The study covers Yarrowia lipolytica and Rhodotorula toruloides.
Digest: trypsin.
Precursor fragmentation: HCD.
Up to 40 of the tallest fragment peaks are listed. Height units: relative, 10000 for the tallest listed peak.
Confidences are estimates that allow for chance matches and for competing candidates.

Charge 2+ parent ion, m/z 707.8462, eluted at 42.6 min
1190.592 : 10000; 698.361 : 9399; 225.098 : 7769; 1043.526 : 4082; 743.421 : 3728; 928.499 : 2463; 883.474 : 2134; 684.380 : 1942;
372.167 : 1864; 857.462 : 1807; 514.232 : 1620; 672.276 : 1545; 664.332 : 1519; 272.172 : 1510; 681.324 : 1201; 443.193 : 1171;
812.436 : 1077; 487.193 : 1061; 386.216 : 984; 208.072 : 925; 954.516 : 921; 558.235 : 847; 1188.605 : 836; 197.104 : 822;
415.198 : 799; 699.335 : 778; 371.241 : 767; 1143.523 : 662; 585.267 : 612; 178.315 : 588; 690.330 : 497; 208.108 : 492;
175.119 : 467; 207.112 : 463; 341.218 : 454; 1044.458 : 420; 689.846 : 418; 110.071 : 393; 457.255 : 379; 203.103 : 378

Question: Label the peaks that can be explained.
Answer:
* 110.071 = imm(H)
* 175.119 = y1
* 197.104 = a2
* 225.098 = b2
* 272.172 = y2
* 371.241 = y3
* 372.167 = b3
* 487.193 = b4
* 558.235 = b5
* 664.332 = y11++
* 672.276 = b6
* 699.335 = precursor-NH3++
* 743.421 = y6
* 857.462 = y7
* 928.499 = y8
* 1043.526 = y9
* 1044.458 = b9
* 1143.523 = b10
* 1190.592 = y10

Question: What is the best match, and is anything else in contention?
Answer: {"SHFDANPQFVPR": "high"}

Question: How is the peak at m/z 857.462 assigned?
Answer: That's y7 at m/z 857.462, in other words the last 7 residues (NPQFVPR), charge 1+.